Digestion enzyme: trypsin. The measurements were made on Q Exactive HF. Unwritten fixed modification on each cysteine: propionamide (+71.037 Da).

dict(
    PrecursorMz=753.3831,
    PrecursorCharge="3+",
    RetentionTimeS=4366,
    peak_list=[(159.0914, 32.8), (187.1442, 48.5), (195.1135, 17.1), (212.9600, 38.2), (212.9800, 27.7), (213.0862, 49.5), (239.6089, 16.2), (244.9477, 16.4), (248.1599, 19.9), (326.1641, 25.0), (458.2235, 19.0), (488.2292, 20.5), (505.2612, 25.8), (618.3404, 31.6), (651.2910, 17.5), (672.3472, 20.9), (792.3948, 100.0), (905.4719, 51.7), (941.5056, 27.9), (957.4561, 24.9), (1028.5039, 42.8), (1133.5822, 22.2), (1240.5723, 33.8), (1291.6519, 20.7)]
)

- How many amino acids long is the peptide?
  The peptide has 19 residues.

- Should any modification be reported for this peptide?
  No, nothing to report.

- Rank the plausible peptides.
  GLDWVKEEAPDILCLQETK, probability 99%

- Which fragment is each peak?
  792.39 = y6 | 905.47 = y7 | 213.09 = PD internal | 1028.50 = b9 | 1240.57 = b11 | 159.09 = W immonium | 618.34 = y5 | 505.26 = y4 | 957.46 = b8 | 1133.58 = y9 | 488.23 = y4-17 | 248.16 = y2 | 458.22 = KEEA internal